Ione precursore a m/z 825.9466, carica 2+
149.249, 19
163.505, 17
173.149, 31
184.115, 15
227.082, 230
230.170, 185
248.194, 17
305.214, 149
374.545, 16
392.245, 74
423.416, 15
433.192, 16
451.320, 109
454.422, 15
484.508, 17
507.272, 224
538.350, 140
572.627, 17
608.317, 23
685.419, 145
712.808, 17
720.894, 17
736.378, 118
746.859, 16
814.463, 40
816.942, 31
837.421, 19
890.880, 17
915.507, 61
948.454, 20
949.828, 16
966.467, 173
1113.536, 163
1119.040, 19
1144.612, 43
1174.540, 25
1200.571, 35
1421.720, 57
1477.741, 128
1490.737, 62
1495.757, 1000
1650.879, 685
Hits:
1) [TMTpro]-SDTQTEFSK[TMTpro], 99%
Elemental formula: C59[13C]14H117N13[15N]4O25 | Error: +1.7 ppm | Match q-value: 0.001 | Measured neutral mass: 1649.879 Da | Termini: one end was not made by the enzyme | Residues the ladder does not order: none
Labelled peaks: cleaved tag at 305.21 | b1 at 392.25 | y1 at 451.32 | b2 at 507.27 | y2 at 538.35 | b3 at 608.32 | y3 at 685.42 | b4 at 736.38 | y4 at 814.46 | precursor-H2O(2+) at 816.94 | b5 at 837.42 | y5 at 915.51 | b6-H2O at 948.45 | b6 at 966.47 | b7 at 1113.54 | y7 at 1144.61 | b8 at 1200.57 | precursor at 1650.88

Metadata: The peptides come from proteins digested with trypsin. The instrument in this experiment was Orbitrap Exploris 480. Multiply charged fragments may be listed at their singly charged m/z, since the data were charge-deconvoluted.